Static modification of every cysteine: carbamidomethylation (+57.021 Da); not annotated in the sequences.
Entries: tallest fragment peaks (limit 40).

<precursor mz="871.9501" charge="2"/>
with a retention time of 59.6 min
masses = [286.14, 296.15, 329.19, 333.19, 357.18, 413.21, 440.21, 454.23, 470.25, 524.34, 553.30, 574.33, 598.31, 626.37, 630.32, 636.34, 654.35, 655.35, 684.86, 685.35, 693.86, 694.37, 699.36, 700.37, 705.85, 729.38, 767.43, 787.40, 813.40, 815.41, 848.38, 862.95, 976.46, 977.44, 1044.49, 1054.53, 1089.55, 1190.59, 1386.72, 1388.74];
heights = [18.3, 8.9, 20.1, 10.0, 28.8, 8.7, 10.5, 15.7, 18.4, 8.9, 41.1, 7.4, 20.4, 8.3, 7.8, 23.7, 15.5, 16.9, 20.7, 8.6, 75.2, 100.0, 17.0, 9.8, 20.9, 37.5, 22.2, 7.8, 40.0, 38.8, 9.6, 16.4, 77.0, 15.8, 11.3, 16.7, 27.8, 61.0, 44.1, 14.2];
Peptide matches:
#1 IGDAPVTIYNTQHWK (confident, 99%)
Mods: none; Calculated monoisotopic mass: 1741.8788 Da; Precursor error: +3.9 ppm; Matched intensity: 82%; Neutral mass: 1741.886 Da; Residues whose order the peaks leave open: G2-D3, W14-K15
Identified fragments: {"333.19": "y2", "470.25": "y3", "598.31": "y4", "699.36": "y5", "813.40": "y6", "976.46": "y7", "1089.55": "y8", "1190.59": "y9", "1386.72": "y11", "693.86": "y11++", "729.38": "y12++", "815.41": "y14++", "286.14": "b3", "357.18": "b4", "454.23": "b5", "553.30": "b6", "654.35": "b7", "767.43": "b8", "705.85": "b13++", "684.86": "y11-H2O++", "685.35": "y11-NH3++", "636.34": "b7-H2O", "862.95": "precursor-H2O++", "574.33": "int(PVTIY)", "694.37": "y11++ iso1"}

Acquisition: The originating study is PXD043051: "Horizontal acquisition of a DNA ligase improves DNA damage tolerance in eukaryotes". The sample was prepared from Adineta vaga. Experimental condition: material: whole animal soluble protein extract. The protease here was trypsin. Which instrument? timsTOF Pro.